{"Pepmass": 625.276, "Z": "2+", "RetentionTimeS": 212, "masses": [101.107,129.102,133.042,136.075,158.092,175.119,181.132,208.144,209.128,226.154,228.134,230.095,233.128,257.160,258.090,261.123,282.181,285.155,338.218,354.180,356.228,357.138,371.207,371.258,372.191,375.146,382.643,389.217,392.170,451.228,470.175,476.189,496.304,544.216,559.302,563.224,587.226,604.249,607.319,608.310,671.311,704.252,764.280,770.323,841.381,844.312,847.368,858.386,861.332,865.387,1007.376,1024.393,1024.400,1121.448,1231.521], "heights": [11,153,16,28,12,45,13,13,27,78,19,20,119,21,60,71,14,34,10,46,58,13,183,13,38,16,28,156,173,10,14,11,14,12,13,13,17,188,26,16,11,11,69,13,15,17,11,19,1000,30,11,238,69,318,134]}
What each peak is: 101.107 -> a1, 133.042 -> imm. C(cam), 136.075 -> imm. Y, 158.092 -> y1-NH3, 175.119 -> y1, 208.144 -> b2-H2O, 209.128 -> b2-NH3, 226.154 -> b2, 230.095 -> internal PC(+57.02)-CO, 233.128 -> internal PY-CO, 258.090 -> internal PC(+57.02), 261.123 -> internal PY, 371.207 -> b3-H2O, 372.191 -> b3-NH3, 375.146 -> y3-NH3, 382.643 -> y6²⁺, 389.217 -> b3, 392.170 -> y3, 587.226 -> y5-NH3, 604.249 -> y5, 764.280 -> y6, 844.312 -> y7-NH3, 858.386 -> b7, 861.332 -> y7, 1007.376 -> y8-NH3, 1024.400 -> y8, 1121.448 -> y9
Top candidate: KPYPC(+57.02)PDC(+57.02)GR
Estimated confidence: confident
Could also be: none in contention
Calculated monoisotopic mass: 1248.5380 Da
Bond coverage: 7 of 9
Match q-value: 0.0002
Precursor neutral mass: 1248.537 Da
Order taken from the database: P6-D7, C8-G9

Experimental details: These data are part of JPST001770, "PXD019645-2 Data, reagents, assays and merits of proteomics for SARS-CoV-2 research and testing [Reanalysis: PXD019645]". Digestion protease: trypsin. MS instrument: Orbitrap Fusion Lumos.